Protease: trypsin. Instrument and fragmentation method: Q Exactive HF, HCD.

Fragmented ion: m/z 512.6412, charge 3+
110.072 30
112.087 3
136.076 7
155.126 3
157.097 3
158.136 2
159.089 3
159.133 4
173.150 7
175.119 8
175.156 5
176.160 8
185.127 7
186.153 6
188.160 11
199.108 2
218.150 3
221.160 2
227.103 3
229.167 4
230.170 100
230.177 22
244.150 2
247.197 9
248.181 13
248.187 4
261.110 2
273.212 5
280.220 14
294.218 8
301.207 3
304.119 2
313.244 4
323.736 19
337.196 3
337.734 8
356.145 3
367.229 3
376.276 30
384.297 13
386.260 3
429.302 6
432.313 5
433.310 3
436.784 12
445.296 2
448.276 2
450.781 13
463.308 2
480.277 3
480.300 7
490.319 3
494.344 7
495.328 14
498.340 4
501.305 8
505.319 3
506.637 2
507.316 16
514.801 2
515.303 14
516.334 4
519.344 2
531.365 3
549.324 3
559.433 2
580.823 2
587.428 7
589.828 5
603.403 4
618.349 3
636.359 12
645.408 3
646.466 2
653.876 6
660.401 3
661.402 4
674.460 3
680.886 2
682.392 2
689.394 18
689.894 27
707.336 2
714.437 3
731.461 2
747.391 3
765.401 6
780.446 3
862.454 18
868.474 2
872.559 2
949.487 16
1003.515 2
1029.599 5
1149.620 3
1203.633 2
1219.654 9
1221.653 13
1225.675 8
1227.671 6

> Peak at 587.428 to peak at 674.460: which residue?
Here the gap is 87.032, a match for serine (S) with its residue mass of 87.032.

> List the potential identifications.
(+229.16)-K(+229.16)SPEEMK(+229.16)
Reliability: very strong
Lower-ranked matches: nothing close

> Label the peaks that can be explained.
  376.276 y1 +K(+229.16)
  507.316 y2 +M
  636.359 y3 +E
  765.401 y4 +E
  862.454 y5 +P
  949.487 y6 +S
  587.428 b1 +(+229.16)-K(+229.16)
  294.218 b1++
  674.460 b2 +S
  337.734 b2++
  386.260 b3++ +P
  450.781 b4++ +E
  1029.599 b5 +E
  515.303 b5++
  580.823 b6++ +M
  618.349 y3-H2O
  747.391 y4-H2O
  559.433 a1
  646.466 a2
  506.637 precursor-H2O+++
  356.145 internal-PEE
  230.170 intact tag